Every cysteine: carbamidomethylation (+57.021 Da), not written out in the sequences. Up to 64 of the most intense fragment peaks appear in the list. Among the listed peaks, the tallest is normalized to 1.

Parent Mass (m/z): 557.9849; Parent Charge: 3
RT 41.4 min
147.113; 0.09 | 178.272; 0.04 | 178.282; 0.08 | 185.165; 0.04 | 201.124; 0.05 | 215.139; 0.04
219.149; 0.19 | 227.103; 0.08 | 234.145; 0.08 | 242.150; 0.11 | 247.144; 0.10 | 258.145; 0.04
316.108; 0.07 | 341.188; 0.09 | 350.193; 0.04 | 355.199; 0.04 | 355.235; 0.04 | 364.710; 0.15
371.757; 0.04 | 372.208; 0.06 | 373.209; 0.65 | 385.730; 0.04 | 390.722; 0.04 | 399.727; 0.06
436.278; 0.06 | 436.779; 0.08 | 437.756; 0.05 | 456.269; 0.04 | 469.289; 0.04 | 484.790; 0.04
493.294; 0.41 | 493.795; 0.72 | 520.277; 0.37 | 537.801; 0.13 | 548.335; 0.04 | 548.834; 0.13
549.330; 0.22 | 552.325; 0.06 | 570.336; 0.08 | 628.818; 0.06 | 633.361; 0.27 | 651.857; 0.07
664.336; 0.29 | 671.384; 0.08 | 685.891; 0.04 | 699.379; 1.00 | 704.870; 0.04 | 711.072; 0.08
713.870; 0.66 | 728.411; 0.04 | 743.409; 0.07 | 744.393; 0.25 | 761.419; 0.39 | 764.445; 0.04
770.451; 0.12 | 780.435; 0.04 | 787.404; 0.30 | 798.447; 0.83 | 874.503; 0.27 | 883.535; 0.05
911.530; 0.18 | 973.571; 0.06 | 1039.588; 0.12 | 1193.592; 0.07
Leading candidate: ARALGTEVIQLFPEK 99%
Modifications: none; Elemental formula: C76H126N20O22; Bonds covered: 9 of 14; Protein match: Apoptosis-inducing factor 1, mitochondrial (AIFM1, O95831); Residues: 323-337; Species: Homo sapiens; Observed mass: 1670.933 Da; Stretches of unproven order: A1-G5, P13-E14
Peak identities: 147.113 -> y1, 227.103 -> internal-PE, 242.150 -> internal-IQ, 258.145 -> y2-H2O, 341.188 -> b7-H2O^2, 350.193 -> b7^2, 355.199 -> y3-H2O, 355.235 -> internal-IQL, 372.208 -> y6-H2O^2, 373.209 -> y3, 390.722 -> b8-H2O^2, 399.727 -> b8^2, 437.756 -> y7^2, 456.269 -> b9^2, 469.289 -> b5, 520.277 -> y4, 552.325 -> b6-H2O, 570.336 -> b6, 633.361 -> y5, 671.384 -> a7, 699.379 -> b7, 743.409 -> y6-H2O, 744.393 -> y6-NH3, 761.419 -> y6, 770.451 -> a8, 780.435 -> b8-H2O, 798.447 -> b8, 874.503 -> y7, 883.535 -> a9, 911.530 -> b9, 973.571 -> y8, 1039.588 -> b10

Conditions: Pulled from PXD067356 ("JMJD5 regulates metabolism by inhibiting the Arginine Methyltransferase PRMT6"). The study covers Homo sapiens and Mus musculus. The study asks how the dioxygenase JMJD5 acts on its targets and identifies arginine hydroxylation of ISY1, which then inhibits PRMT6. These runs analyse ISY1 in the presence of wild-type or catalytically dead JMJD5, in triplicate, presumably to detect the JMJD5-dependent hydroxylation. The digest was prepared with trypsin. Mass spectrometer Orbitrap Fusion Lumos, fragmentation HCD.